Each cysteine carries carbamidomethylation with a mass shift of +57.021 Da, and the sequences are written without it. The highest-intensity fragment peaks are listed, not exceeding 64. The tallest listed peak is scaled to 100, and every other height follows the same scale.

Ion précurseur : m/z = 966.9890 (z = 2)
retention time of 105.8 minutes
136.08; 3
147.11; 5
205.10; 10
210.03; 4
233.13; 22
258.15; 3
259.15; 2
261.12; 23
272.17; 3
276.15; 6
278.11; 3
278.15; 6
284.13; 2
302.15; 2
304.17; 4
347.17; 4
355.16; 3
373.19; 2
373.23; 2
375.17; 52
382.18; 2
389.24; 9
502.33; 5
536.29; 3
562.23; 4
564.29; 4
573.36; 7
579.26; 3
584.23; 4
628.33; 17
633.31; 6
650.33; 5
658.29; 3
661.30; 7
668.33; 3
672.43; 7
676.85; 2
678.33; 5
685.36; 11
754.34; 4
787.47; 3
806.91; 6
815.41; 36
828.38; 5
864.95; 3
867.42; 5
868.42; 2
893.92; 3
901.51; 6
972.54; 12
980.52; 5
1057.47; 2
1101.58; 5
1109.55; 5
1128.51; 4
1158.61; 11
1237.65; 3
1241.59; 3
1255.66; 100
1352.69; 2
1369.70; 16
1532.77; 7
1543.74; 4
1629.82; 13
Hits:
1. FGVPYNPGEANDVALLEK, probability 0.90
2. FGVPYNPGEANDVALIEK, probability 0.10
These differ only by I and L, which have the same mass.
Elemental formula: C88H133N21O28 | Calculated mass: 1931.9629 Da | Neutral mass: 1931.963 Da | Stretches of unproven order: F1-G2
Fragment annotation for the leading candidate:
ion	m/z
y12	1255.66
PYN internal	375.17
y15^2	815.41
PY internal	261.12
PY-28 internal	233.13
y12^2	628.33
y13	1369.70
y15	1629.82
y9	972.54
y13^2	685.36
y11	1158.61
b2	205.10
y3	389.24
y6	672.43
y14	1532.77
y5	573.36
b6-17	661.30
y15-17^2	806.91
y2	276.15
y8	901.51
y10	1101.58
b6	678.33
a6	650.33
y1	147.11
y4	502.33
b3	304.17
b11-18	1128.51
b5	564.29
PGEAND internal	584.23
a5	536.29
y2-18	258.15
y12-18	1237.65
PYNPGE internal	658.29
YN internal	278.11
y16^2	864.95
y7	787.47
Y immonium	136.08
PGEA internal	355.16
y13-17	1352.69
PGE internal	284.13
y13-17^2	676.85

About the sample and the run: Digestion was done with trypsin. The mass spectrometer was Q Exactive.